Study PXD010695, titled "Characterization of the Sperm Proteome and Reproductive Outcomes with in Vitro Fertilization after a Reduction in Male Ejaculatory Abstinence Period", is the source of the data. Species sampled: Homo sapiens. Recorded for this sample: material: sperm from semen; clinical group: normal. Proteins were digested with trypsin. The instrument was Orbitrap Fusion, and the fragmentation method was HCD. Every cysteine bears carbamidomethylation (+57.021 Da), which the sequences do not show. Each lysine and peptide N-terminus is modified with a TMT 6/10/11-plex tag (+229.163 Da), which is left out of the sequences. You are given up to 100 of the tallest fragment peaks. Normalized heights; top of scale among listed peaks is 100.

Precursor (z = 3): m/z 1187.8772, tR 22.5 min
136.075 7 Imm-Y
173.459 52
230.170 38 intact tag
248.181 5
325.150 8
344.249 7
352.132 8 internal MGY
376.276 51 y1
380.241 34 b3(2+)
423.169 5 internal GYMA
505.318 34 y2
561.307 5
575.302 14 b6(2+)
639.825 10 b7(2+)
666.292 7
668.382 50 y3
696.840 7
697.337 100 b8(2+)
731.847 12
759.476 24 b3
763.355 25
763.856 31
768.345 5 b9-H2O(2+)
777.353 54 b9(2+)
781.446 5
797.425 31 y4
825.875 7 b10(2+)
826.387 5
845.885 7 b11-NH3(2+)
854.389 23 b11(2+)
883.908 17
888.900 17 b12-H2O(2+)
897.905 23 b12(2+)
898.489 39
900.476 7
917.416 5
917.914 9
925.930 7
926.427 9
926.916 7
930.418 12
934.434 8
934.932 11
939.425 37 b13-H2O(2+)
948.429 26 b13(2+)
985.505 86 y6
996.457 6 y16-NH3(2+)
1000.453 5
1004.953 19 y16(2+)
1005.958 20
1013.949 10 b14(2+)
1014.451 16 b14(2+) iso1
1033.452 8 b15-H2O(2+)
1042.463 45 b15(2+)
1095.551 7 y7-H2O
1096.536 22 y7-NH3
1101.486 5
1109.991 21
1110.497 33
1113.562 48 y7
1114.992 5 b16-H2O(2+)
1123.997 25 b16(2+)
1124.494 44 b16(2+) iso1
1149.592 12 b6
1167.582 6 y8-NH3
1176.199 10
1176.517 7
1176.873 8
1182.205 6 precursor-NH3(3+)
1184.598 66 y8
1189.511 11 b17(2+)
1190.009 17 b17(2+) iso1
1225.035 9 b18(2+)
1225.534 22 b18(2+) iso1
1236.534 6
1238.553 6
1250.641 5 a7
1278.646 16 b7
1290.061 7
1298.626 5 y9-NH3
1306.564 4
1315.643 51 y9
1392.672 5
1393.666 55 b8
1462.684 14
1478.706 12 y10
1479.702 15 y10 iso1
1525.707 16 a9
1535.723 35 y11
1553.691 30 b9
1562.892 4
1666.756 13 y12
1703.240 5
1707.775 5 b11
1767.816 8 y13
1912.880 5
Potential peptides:
#1 GKDTCEEDCPGSTMGYMAQSTQ(+0.98)YEK (0.99)
Elemental formula: C139[13C]12H236N33[15N]3O54S4 | Theoretical neutral mass: 3560.6024 Da | Mass error: +2.1 ppm | Explained intensity: 75% | Backbone bonds with an ion: 19 of 24 | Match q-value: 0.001 | Species: Homo sapiens | Measured neutral mass: 3560.610 Da